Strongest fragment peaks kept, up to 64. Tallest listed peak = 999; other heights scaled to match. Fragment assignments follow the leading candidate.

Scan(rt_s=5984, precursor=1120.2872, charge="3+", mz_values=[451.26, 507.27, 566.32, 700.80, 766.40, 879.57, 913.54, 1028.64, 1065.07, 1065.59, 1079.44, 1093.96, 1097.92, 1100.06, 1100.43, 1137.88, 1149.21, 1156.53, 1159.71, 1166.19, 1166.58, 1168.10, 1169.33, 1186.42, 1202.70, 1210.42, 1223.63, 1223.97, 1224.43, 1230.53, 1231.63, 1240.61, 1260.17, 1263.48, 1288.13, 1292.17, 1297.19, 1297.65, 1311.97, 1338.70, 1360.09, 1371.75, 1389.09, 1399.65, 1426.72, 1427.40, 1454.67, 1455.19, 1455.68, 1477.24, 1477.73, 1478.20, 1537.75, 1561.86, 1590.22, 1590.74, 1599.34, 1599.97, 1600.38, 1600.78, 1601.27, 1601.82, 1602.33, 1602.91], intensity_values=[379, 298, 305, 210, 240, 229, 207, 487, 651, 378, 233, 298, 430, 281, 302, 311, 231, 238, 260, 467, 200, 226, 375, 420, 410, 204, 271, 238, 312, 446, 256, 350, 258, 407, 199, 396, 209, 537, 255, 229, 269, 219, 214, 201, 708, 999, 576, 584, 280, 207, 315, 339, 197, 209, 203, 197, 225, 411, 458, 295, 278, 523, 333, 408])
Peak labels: 451.26 is y1 +K(tmtpro), 566.32 is y2 +D, 766.40 is y4 +TV, 879.57 is y5 +L, 1311.97 is y6 +K(tmtpro), 1561.86 is y8 +YS, 1065.07 is y13^2, 1166.19 is y15^2 +SD, 1223.63 is y16^2 +D, 1426.72 is y20^2, 1477.73 is y21^2 +T, 507.27 is b2 +(tmtpro)-TT, 913.54 is b6, 1028.64 is b7 +D, 1230.53 is b9 +SD, 1537.75 is b12 +GSY, 1240.61 is b17^2, 1297.65 is b18^2 +L, 1455.19 is b21^2 +TVD, 1288.13 is b18-H2O^2, 1338.70 is b19-H2O^2, 1231.63 is b9 iso1
Likeliest peptide: (tmtpro)-TTPPVLDSDGSYFLYSK(tmtpro)LTVDK(tmtpro)
Estimated confidence: almost certain
Bonds covered: 12 of 21
Observed mass: 3357.840 Da

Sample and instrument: Species: Macaca mulatta. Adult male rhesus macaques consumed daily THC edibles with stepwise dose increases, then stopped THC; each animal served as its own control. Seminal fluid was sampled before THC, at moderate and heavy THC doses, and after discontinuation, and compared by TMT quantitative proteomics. Sample details: run type: fraction series; material: seminal fluid; mixed conditions: pre-THC, moderate THC, heavy THC and post-discontinuation samples plus pooled reference. Proteins were subjected to digestion with trypsin. The mass spectrometer was Orbitrap Fusion. Fragments were measured at unit resolution, so match them within 0.5 m/z.